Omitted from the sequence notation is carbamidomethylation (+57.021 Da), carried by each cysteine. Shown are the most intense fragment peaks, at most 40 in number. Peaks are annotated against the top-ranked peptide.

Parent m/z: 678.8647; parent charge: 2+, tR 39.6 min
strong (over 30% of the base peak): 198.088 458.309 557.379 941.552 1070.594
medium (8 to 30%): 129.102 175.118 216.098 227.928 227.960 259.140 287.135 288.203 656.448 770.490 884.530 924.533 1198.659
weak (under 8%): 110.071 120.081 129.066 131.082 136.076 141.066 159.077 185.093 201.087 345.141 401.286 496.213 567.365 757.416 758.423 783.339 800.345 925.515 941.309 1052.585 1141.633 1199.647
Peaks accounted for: 175.118 = y1 +R, 288.203 = y2 +L, 401.286 = y3 +L, 458.309 = y4 +G, 557.379 = y5 +V, 656.448 = y6 +V, 770.490 = y7 +N, 884.530 = y8 +N, 941.552 = y9 +G, 1070.594 = y10 +E, 1141.633 = y11 +A, 1198.659 = y12 +G, 159.077 = b2 +AS, 216.098 = b3 +G, 287.135 = b4 +A, 800.345 = b9, 924.533 = y9-NH3, 1052.585 = y10-H2O, 141.066 = b2-H2O, 198.088 = b3-H2O, 131.082 = a2, 259.140 = a4, 129.066 = internal GA, 201.087 = internal AE, 345.141 = internal SGAE
Suggested sequence: ASGAEGNNVVGLLR
Posterior probability: 99%
Alternative assignments: none in contention
Modified residues: none
Chemical formula: C56H97N19O20
Calculated monoisotopic mass: 1355.7157 Da
Mass error: -0.6 ppm
Matched intensity: 85%
Bond coverage: 12 of 13
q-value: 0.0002
Protein: Phosphotransferase (Gck, G5BIK4)
Position in protein: 172-185
Organism: Heterocephalus glaber

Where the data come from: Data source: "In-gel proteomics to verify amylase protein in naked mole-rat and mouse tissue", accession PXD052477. The study covers Mus musculus and Heterocephalus glaber. Sample conditions: extract: in-gel tryptic digest. The proteins had been digested by trypsin. Peptides were fragmented with HCD and the spectra were recorded on Orbitrap Exploris 480.